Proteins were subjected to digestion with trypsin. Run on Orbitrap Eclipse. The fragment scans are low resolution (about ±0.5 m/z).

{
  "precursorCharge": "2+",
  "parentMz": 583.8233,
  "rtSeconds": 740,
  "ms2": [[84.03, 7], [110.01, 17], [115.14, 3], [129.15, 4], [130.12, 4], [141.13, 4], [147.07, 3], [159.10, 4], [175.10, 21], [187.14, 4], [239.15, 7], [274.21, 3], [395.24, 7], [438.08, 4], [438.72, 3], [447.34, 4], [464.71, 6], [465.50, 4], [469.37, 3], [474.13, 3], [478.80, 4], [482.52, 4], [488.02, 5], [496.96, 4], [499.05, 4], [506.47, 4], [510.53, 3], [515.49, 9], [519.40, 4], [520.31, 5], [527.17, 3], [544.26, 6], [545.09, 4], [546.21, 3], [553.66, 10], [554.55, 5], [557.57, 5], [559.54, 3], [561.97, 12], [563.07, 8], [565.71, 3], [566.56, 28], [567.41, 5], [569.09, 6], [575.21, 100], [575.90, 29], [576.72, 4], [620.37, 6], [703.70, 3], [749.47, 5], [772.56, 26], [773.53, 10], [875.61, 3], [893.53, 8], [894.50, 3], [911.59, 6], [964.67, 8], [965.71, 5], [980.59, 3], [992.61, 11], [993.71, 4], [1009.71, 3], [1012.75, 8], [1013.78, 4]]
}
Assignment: HTRPQVSSVR
Conf.: confident
Other contenders: nothing close
Theoretical neutral mass: 1165.6316 Da
Precursor mass error: +0.4 ppm
Explained intensity: 45%
Annotated peaks: 175.10 y1; 239.15 b2; 274.21 y2; 395.24 b3; 515.49 y9^2+; 575.21 prec-H2O^2+; 620.37 b5; 772.56 y7; 773.53 y7 13C; 893.53 b8; 894.50 b8 13C; 911.59 y8-NH3; 964.67 a9; 992.61 b9; 993.71 b9 13C